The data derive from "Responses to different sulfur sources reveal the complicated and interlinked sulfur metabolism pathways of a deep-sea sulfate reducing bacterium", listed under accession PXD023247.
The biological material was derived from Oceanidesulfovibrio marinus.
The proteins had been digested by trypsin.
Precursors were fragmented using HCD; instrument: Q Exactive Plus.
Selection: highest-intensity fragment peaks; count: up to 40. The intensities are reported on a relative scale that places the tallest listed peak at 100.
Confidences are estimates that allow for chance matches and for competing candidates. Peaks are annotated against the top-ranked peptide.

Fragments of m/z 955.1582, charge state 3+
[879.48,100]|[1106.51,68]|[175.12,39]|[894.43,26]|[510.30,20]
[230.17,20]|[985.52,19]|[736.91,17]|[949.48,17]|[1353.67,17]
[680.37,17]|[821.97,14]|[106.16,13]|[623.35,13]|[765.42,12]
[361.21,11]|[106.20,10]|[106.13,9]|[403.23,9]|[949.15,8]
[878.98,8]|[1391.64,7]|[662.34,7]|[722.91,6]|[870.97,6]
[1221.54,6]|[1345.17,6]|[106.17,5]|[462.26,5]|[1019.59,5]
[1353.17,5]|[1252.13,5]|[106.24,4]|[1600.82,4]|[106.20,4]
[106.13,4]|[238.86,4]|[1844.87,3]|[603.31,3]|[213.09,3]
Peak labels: 175.12: y1, 403.23: y3, 603.31: y5, 894.43: y7, 1106.51: y9, 1221.54: y10, 1391.64: y12, 1844.87: y16, 1252.13: y20++, 361.21: b1, 462.26: b2, 662.34: b4, 1019.59: b5, 510.30: b5++, 623.35: b7++, 680.37: b8++, 736.91: b9++, 765.42: b10++, 821.97: b11++, 879.48: b12++, 985.52: b14++, 1345.17: b20++, 870.97: b12-NH3++, 949.15: precursor-H2O+++, 949.48: precursor-NH3+++, 213.09: internal-DP, 230.17: cleaved tag
Possible peptides:
1. [TMT6plex]-MTAEK[TMT6plex]PENLGLDPDYQAELDR (99%)
Mods: a TMT 6/10/11-plex tag on the N-terminus and a TMT 6/10/11-plex tag on K5
Formula: C118[13C]8H201N29[15N]2O42S
Calculated monoisotopic mass: 2862.4475 Da
Bonds covered: 14 of 20
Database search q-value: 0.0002
Neutral mass: 2862.453 Da
Order taken from the database: A3-E4, P6-E7, P13-D14, Y15-Q16, A17-E18, L19-D20